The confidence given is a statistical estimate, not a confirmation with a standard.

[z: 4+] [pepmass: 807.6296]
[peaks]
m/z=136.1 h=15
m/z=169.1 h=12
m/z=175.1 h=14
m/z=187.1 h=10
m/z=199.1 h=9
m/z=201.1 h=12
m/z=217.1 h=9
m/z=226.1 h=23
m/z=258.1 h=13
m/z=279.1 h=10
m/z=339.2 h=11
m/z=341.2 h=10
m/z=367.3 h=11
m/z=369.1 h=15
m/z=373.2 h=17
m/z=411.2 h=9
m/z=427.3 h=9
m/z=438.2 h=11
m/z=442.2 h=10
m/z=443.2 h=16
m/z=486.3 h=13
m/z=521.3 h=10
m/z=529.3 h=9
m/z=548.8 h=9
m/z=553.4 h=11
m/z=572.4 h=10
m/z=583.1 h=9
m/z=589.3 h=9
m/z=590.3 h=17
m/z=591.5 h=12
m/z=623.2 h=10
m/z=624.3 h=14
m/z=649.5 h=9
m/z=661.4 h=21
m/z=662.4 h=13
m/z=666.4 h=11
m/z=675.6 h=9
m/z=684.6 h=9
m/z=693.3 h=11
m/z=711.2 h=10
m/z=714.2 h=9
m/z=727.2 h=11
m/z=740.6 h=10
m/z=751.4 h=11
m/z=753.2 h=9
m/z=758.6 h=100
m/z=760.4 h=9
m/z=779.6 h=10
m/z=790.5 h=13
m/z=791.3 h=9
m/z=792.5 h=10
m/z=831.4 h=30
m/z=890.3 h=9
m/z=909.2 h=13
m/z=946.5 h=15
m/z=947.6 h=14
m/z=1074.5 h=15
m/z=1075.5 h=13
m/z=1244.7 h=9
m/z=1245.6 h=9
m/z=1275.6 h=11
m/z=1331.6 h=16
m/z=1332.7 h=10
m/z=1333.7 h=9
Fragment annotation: no ion series assigned
Candidates, best first: unknown
Observed mass: 3226.489 Da

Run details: Sample from Mus musculus. The experiment used Orbitrap Fusion Lumos as its mass spectrometer. Fragment masses are of low resolution, good to about 0.5 m/z.